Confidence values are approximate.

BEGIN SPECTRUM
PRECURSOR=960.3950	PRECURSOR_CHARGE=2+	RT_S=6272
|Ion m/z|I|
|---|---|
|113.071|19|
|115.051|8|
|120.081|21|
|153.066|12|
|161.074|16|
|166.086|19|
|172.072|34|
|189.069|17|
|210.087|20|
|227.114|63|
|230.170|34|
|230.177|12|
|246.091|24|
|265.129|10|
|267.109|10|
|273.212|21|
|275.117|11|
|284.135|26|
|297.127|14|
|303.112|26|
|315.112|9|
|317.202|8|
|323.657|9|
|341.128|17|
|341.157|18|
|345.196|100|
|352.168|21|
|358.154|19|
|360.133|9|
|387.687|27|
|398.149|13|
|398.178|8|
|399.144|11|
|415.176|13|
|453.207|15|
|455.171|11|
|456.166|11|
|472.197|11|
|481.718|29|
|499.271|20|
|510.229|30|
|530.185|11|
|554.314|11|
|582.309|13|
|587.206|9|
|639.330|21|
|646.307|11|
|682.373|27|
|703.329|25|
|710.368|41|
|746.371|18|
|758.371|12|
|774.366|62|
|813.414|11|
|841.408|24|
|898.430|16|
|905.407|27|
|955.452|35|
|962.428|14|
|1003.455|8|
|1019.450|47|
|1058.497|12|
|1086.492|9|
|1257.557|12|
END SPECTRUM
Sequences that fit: {"(+229.16)-DPGM(+15.99)GAMGGMGGGMGGGMF": "secure, 99%"}
Modifications: a TMT 6/10/11-plex tag on the N-terminus and oxidation on M4
Monoisotopic mass: 1918.7707 Da
Error: +2.5 ppm
Intensity explained: 52%
Backbone bonds with an ion: 10 of 18
Order not fixed by the main ion series: P2-G3, M10-G17
Identified fragments: imm(F) = 120.081; y1 = 166.086; int GGG = 172.072; tag ion = 230.170; int MGG = 246.091; y2 = 297.127; int GGMG = 303.112; a1 = 317.202; b1 = 345.196; b3 = 499.271; b4-CH4SO = 582.309; b5-CH4SO = 639.330; b4 = 646.307; b5 = 703.329; b6-CH4SO = 710.368; a6 = 746.371; b6 = 774.366; b7-CH4SO = 841.408; b8-CH4SO = 898.430; b7 = 905.407; b9-CH4SO = 955.452; b8 = 962.428; b9 = 1019.450; b10-CH4SO = 1086.492; b13-CH4SO = 1257.557

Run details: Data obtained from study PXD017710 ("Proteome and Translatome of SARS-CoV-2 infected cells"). Species of origin: Homo sapiens. Conditions of this sample: run type: fraction series; material: cells; fraction: 5. Peptides were generated by digestion with trypsin. Acquired on Q Exactive HF with HCD.